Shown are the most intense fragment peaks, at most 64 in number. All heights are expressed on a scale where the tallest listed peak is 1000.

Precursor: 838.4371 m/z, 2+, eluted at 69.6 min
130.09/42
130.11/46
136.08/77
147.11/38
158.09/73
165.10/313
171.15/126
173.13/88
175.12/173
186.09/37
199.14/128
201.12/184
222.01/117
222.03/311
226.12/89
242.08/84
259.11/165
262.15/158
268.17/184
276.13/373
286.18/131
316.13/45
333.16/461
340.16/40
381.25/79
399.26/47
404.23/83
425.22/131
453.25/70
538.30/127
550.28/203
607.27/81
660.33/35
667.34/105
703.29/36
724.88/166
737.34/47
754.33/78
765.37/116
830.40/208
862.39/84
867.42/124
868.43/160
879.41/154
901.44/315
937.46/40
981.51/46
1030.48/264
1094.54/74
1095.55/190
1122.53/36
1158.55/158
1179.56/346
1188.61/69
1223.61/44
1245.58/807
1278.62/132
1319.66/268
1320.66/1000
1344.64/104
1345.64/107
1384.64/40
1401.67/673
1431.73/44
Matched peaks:
158.09 → y1-NH3
175.12 → y1
201.12 → a2
262.15 → y2
607.27 → y5
660.33 → y11++
754.33 → y6
867.42 → y7
1094.54 → y9
1319.66 → y11
Peptide call: DIKPQNIIFSEESR, probability 0.90
Chemical formula: C73H118N20O25 | Theoretical neutral mass: 1674.8577 Da | Error: +1.2 ppm | Intensity explained: 12% | Precursor neutral mass: 1674.860 Da | Residues whose order the peaks leave open: D1-K3, P4-Q5, N6-I7, S10-E12
Likely co-fragmented peptide: FQGVSQEAYELYSR [z=2] - b2 276.13, b3 333.16, y3 425.22, y4 538.30, y5 667.34, y6 830.40, y7 901.44, y8 1030.48, y9 1158.55, y10 1245.58, y11 1344.64, y12 1401.67

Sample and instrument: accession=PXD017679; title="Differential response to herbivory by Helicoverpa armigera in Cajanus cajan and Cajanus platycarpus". Sampled organism(s): Cajanus cajan. Sample conditions: material: leaf. The peptides result from digestion with trypsin. Spectra from Q Exactive HF.